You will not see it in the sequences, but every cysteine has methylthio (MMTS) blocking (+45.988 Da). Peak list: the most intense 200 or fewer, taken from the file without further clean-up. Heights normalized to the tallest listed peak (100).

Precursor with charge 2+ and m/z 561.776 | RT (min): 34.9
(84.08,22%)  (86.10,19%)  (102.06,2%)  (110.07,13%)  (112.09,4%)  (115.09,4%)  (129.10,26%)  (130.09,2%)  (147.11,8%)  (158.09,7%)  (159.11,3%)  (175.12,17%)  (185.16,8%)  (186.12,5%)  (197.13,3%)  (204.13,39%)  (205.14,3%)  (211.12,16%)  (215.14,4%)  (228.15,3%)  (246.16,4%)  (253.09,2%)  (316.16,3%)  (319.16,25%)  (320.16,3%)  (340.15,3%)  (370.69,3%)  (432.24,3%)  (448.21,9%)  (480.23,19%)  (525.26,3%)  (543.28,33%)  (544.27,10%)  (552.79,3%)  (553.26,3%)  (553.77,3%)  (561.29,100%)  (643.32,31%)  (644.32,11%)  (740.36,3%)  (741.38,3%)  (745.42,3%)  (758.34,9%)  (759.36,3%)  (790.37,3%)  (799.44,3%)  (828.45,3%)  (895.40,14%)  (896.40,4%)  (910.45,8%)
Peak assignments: 175.12 (y_1 +R), 643.32 (y_5), 758.34 (y_6 +D), 895.40 (y_7 +H), 448.21 (y_7²⁺), 228.15 (b_2 +AR), 480.23 (b_4 +HD), 158.09 (y_1-NH3), 316.16 (y_3-NH3), 211.12 (b_2-NH3), 553.26 (p-NH3²⁺), 110.07 (imm. H), 112.09 (imm. R-NH3), 553.77 (p-NH3²⁺ iso1), 644.32 (y_5 iso1), 896.40 (y_7 iso1)
First choice: ARHDYFTGR [0.99]
Chemical formula: C49H71N17O14; Monoisotopic mass: 1121.5366 Da; Backbone bonds with an ion: 4 of 8; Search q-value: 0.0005; Source protein: Low-affinity Fe(2+) transport protein (FET4, P40988); Residues: 297-305; Species: Saccharomyces cerevisiae; Residues the ladder does not order: A1-R2, Y5-G8

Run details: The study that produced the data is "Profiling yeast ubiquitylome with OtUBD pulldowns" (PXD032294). The specimen is from Saccharomyces cerevisiae. Sample details: material: whole cell lysate, affinity pulldown eluate; medium: YPD; time: mid-exponential phase. The peptides result from digestion with trypsin. Instrument = Q Exactive.